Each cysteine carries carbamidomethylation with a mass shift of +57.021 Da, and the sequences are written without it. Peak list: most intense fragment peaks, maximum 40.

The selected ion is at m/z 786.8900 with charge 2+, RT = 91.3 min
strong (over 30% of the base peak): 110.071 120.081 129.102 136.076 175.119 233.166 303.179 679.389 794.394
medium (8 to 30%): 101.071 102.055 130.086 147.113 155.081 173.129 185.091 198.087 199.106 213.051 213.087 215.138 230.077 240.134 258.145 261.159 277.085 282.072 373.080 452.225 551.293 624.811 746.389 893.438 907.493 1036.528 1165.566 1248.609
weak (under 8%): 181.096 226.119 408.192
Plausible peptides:
- FIM[Oxidation]EELDKVYNR	99%
Chemical formula: C70H109N17O22S | Calculated mass: 1571.7654 Da | Error: +0.0 ppm | Explained intensity: 45% | Bond coverage: 8 of 11 | From protein: Pannexin-1 (PANX1, Q96RD7) | Organism: Homo sapiens | Precursor neutral mass: 1571.765 Da
Fragment assignments:
102.055,Imm-E
120.081,Imm-F
136.076,Imm-Y
175.119,y1
233.166,a2
261.159,b2
277.085,internal M[Oxidation]E
408.192,b3
452.225,y3
551.293,y4
679.389,y5
907.493,y7
1036.528,y8
1165.566,y9

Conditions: The sample is from Homo sapiens. Proteome study of primary human endothelial cells and fibroblasts activated with interleukin 1-beta, fractionated into secreted, cytoplasmic and nuclear proteins to define cell type-specific inflammatory signatures. This dataset holds the cytoplasmic fraction of stimulated dermal fibroblasts only. Sample conditions: material: primary fibroblasts; treatment: interleukin 1-beta; extract: cytoplasmic fraction; method: Q Exactive, data-dependent, label-free. The peptides result from digestion with trypsin. Fragmentation | HCD.